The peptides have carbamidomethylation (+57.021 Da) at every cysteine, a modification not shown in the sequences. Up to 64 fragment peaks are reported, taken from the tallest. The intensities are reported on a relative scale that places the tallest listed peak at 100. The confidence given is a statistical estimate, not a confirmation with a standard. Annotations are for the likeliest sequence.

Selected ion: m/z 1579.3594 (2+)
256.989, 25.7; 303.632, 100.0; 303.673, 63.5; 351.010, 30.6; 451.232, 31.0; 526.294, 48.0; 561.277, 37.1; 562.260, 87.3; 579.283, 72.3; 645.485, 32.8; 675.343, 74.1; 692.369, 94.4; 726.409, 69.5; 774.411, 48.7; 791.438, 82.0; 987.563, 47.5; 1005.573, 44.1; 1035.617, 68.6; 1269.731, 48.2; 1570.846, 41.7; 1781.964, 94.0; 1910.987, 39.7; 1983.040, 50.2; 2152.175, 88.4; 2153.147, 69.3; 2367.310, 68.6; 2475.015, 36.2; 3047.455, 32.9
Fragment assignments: 526.294 (y4), 561.277 (b5-H2O), 562.260 (b5-NH3), 579.283 (b5), 675.343 (b6-NH3), 692.369 (b6), 726.409 (y6), 774.411 (b7-NH3), 791.438 (b7), 987.563 (b9-H2O), 1005.573 (b9), 1035.617 (y9), 1269.731 (y11), 1781.964 (y16), 1910.987 (y17), 2152.175 (y20)
Match: QLHEAIVTLGLAEPSTNISFPLVTVHLEK picked at isotope +1
Chance of being right: 25%
Lower-ranked matches: QLHEAIVTLGLAEPSTN(deam)ISFPLVTVHLEK (5%); none of these (70%)
The extra dalton could be deamidation or an isotope peak.
Precursor neutral mass: 3156.704 Da (M+1 peak)

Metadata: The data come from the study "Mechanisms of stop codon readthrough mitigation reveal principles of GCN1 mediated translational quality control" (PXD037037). Species listed for the study: Caenorhabditis elegans and Homo sapiens. Proteolytic enzyme: trypsin. Acquisition details: instrument Q Exactive HF, fragmentation HCD.